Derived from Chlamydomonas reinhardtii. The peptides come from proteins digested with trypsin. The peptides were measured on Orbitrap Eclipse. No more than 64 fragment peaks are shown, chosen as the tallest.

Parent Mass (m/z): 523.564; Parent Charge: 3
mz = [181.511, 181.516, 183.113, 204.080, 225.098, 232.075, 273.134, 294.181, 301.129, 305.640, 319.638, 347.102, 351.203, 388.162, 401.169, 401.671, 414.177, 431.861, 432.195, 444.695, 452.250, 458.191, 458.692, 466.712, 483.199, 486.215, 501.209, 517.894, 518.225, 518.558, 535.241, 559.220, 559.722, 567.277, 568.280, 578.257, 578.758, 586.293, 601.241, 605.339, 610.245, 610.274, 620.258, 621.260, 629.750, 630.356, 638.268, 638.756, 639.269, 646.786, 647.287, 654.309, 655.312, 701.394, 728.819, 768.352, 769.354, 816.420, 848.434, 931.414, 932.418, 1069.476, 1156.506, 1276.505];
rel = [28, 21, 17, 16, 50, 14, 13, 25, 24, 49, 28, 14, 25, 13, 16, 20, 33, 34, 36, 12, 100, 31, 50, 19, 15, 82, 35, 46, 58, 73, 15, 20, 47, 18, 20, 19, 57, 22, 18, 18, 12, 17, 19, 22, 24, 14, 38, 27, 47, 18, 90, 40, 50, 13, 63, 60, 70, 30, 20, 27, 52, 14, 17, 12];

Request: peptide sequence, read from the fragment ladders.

Converting the precursor at m/z 523.564 (3+) to neutral mass gives 1567.670 Da.

y-ion ladder, read starting at the C-terminus, from H2O plus a proton (19.018):
y2 294.181: +275.163 = a gap (could be F + K, in either order)
y3 351.203: +57.022 = G
y4 452.250: +101.047 = T
y5 567.277: +115.027 = D
y6 654.309: +87.032 = S
y7 768.352: +114.043 = N
y8 931.414: +163.062 = Y
Taking the last y ion from MH+ leaves 637.26 = a gap of unknown composition

b-ion series, N-terminus onward, starting at 1.007 (a proton):
b(n) 414.177: +413.170 = a gap of unknown composition
b(n) 501.209: +87.032 = S
b(n) 638.268: +137.059 = H

Reading, N- to C-terminus: <gap 413.170>SHYNSDTG<gap 275.163> (unresolved stretches are given as masses).

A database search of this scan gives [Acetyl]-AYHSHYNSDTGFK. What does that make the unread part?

413.170: [Acetyl]-AYH, 413.170 by calculation
275.163: FK, 275.163 by calculation
The whole peptide comes to 1567.669 Da, against 1567.670 measured.

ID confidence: 99%
What each peak is:
294.181	y2
351.203	y3
452.250	y4
567.277	y5
654.309	y6
768.352	y7
931.414	y8
578.257	y10++
646.786	y11++
414.177	b3
501.209	b4
638.268	b5
319.638	b5++
401.169	b6++
458.191	b7++
559.220	b9++
483.199	b4-H2O
620.258	b5-H2O
610.274	a5
388.162	internal YHS